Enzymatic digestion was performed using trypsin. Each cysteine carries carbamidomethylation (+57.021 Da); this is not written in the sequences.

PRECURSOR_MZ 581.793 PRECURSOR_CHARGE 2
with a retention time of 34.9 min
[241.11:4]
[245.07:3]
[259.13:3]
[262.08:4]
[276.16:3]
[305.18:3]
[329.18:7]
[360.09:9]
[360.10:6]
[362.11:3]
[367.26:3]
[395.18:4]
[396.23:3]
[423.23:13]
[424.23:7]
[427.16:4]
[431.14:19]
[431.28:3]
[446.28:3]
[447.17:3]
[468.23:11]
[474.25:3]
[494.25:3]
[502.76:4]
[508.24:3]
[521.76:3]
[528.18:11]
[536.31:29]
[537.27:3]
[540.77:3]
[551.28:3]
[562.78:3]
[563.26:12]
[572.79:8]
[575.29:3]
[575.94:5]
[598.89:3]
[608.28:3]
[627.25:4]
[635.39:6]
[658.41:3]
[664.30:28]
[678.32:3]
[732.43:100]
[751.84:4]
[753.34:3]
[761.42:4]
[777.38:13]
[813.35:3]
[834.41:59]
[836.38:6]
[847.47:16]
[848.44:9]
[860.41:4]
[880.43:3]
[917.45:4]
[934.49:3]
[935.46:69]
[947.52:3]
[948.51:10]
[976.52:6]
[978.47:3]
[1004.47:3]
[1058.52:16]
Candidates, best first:
* ADEDPVLFTR [very likely, 90%]
Theoretical neutral mass: 1161.5666 Da
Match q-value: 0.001
Observed mass: 1161.571 Da
Annotation: 259.13 (y2-17) | 276.16 (y2) | 360.10 (int(DED)) | 423.23 (y3) | 424.23 (y7^2) | 431.14 (b4) | 528.18 (b5) | 536.31 (y4) | 537.27 (y9-18^2) | 572.79 (p-18^2) | 627.25 (b6) | 635.39 (y5) | 732.43 (y6) | 847.47 (y7) | 976.52 (y8)